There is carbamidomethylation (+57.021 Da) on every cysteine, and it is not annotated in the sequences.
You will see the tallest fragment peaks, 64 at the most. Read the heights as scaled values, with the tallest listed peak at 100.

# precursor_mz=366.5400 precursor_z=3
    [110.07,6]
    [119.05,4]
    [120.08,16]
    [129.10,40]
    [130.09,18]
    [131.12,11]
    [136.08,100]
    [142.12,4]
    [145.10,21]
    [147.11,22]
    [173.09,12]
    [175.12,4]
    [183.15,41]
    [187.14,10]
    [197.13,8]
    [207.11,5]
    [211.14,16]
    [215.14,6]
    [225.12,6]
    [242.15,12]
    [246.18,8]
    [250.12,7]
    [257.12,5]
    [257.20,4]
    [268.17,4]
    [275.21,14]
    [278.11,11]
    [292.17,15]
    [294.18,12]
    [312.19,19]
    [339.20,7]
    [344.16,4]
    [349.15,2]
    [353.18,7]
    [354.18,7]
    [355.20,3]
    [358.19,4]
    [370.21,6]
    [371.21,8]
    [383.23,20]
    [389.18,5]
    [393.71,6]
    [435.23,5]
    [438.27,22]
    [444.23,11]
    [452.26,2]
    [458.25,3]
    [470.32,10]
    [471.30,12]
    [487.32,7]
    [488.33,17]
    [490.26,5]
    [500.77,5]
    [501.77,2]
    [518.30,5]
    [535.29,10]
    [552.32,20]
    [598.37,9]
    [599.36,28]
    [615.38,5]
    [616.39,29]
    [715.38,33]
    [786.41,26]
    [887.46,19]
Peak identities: y(1) at 147.11 | y(2) at 275.21 | y(3) at 438.27 | y(4) at 552.32 | y(5) at 715.38 | y(5)^2 at 358.19 | y(6) at 786.41 | y(6)^2 at 393.71 | y(7) at 887.46 | y(7)^2 at 444.23 | y(8)^2 at 500.77 | b(2) at 211.14 | b(3) at 312.19 | b(4) at 383.23 | y(1)-H2O at 129.10 | y(1)-NH3 at 130.09 | y(2)-H2O at 257.20 | y(4)-NH3 at 535.29 | y(7)-H2O^2 at 435.23 | b(3)-H2O at 294.18 | a(2) at 183.15 | internal TA-CO at 145.10 | internal TA at 173.09 | internal LT-CO at 187.14 | internal LT-H2O at 197.13 | internal LT at 215.14 | internal YN-CO at 250.12 | internal YN at 278.11 | internal YK at 292.17 | internal AYN at 349.15 | imm. Y at 136.08
Sequences that fit:
#1 PLTAYNYKK	99%
Modified residues: none
Explained intensity: 68%
Organism: Homo sapiens
Order taken from the database: none

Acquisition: The sample was prepared from Homo sapiens. Fragmented by HCD.